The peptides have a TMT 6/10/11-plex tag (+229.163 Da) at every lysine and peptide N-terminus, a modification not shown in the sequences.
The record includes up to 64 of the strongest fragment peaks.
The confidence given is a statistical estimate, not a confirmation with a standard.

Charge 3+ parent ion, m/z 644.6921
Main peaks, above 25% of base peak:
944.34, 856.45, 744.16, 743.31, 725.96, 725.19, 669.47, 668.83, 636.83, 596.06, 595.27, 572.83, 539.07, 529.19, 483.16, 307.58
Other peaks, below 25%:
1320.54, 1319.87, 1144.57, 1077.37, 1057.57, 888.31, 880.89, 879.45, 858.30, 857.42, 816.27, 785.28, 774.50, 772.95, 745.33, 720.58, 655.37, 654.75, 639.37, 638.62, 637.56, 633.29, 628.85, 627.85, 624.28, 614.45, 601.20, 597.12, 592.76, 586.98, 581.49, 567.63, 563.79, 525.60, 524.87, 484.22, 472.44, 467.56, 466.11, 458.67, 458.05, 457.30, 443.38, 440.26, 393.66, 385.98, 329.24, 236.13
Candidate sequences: {"RLDGNQYLFLPPNR": 0.99}
Molecular formula: C85[13C]4H139N24[15N]O23
Calculated monoisotopic mass: 1931.0580 Da
Precursor mass error: -1.8 ppm
Backbone bonds with an ion: 8 of 13
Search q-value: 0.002
Protein match: NAD-dependent protein deacetylase sirtuin-1 (SIRT1, Q96EB6)
Protein positions: 636-649
Protein's organism: Homo sapiens
Residues whose order the peaks leave open: R1-D3, G4-N5, P11-N13
Ions assigned:
596.06  y(5)
668.83  b(9)^2
483.16  y(4)
539.07  b(7)^2
595.27  b(8)^2
725.19  b(10)^2 or y(6)-H2O
743.31  y(6)
856.45  y(7)
307.58  b(3)^2
484.22  y(4)+i
457.30  b(6)^2
638.62  prec-H2O^3
466.11  y(4)-NH3
879.45  b(13)^2
857.42  y(7)+i
597.12  y(5)+i
785.28  b(5)
614.45  b(3)

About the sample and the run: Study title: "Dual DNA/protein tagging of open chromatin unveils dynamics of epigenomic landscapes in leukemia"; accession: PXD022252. organism=Homo sapiens. The sample: material: nuclear lysate; extract: streptavidin enrichment of biotin-tagged chromatin proteins. The digest was prepared with trypsin. MS2 spectra: CID, acquired on LTQ Orbitrap. Fragment tolerance: 0.5 m/z.